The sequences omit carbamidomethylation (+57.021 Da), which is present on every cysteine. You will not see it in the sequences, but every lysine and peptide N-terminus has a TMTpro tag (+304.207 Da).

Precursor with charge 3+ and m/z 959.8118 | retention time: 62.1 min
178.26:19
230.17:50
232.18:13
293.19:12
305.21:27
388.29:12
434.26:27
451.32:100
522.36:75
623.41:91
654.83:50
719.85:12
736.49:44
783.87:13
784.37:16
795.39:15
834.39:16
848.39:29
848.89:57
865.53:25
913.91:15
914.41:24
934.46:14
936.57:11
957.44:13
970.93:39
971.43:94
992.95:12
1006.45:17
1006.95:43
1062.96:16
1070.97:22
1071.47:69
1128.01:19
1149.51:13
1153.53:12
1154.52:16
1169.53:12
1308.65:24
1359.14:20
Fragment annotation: 451.32 -> y1 | 522.36 -> y2 | 623.41 -> y3 | 736.49 -> y4 | 865.53 -> y5 | 936.57 -> y6 | 434.26 -> b1 | 795.39 -> b4 | 1308.65 -> b8 | 654.83 -> b8 2+ | 783.87 -> b10 2+ | 848.39 -> b11 2+ | 913.91 -> b12 2+ | 970.93 -> b13 2+ | 1006.45 -> b14 2+ | 1070.97 -> b15 2+ | 934.46 -> b5-NH3 | 1169.53 -> b17-NH3 2+ | 305.21 -> whole tag | 784.37 -> b10 2+ iso1 | 848.89 -> b11 2+ iso1 | 914.41 -> b12 2+ iso1 | 971.43 -> b13 2+ iso1 | 1006.95 -> b14 2+ iso1 | 1071.47 -> b15 2+ iso1
Assignment: EMTERLEDEEEMNAELTAK with an M+1 precursor
Confidence: fairly high
Close rivals: none
Modifications: only the fixed ones
Chemical formula: C107[13C]14H200N26[15N]4O45S2
Theoretical neutral mass: 2875.4076 Da
Intensity explained: 79%
Measured neutral mass: 2876.414 Da (M+1 peak)
Stretches of unproven order: M2-E4, R5-D8

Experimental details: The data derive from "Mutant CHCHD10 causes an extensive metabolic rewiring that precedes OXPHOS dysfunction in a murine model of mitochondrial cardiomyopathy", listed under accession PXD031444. The sample is from Mus musculus. Sample conditions: material: heart. The protease used was trypsin. Instrument: Orbitrap Fusion Lumos (fragmentation by HCD).